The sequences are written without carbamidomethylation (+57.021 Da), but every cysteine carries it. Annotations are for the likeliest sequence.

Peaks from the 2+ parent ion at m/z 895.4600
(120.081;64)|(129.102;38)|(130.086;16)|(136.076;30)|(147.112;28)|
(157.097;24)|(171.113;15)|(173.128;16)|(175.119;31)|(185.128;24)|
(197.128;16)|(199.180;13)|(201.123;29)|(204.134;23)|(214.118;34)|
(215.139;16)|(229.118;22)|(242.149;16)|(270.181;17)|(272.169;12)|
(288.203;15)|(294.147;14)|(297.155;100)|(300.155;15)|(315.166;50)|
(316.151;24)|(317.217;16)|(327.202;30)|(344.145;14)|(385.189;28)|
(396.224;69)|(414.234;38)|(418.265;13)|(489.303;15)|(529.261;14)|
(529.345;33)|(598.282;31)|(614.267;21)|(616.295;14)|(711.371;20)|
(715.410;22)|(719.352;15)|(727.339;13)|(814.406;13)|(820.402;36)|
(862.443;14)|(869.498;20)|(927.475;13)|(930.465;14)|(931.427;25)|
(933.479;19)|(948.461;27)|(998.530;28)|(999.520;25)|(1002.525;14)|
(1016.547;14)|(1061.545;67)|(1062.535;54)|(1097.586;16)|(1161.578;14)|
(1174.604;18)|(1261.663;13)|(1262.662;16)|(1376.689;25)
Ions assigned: 147.112 y1, 204.134 y2, 317.217 y3, 418.265 y4, 489.303 y5, 719.352 y7, 820.402 y8, 948.461 y9, 1061.545 y10, 1261.663 y12, 1376.689 y13, 214.118 b2, 315.166 b3, 414.234 b4, 529.261 b5, 616.295 b6, 129.102 y1-H2O, 130.086 y1-NH3, 931.427 y9-NH3, 297.155 b3-H2O, 396.224 b4-H2O, 598.282 b6-H2O, 711.371 b7-H2O, 171.113 internal LG, 173.128 internal TV-CO, 197.128 internal LT-H2O, 201.123 internal TV, 215.139 internal LT, 242.149 internal LQ, 316.151 internal TVD, 1262.662 y12 isotope
Top candidate: [Carbamyl]-GLTVDSILQTDDATLGK (confident, 99%)
Molecular formula: C75H128N20O30; Theoretical neutral mass: 1788.9105 Da; Precursor mass error: -2.8 ppm; Intensity explained: 55%; Protein: Endonuclease III-like protein 1 (NTHL1, P78549); Organism: Homo sapiens; Precursor neutral mass: 1788.905 Da; Residues the ladder does not order: G1-L2

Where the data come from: Biological source: Homo sapiens. Recorded for this sample: run type: fraction series; strain: HEK293; material: cells; dose: 250 µg peptide; fraction: 01. The proteins had been digested by trypsin. Precursor fragmentation: HCD.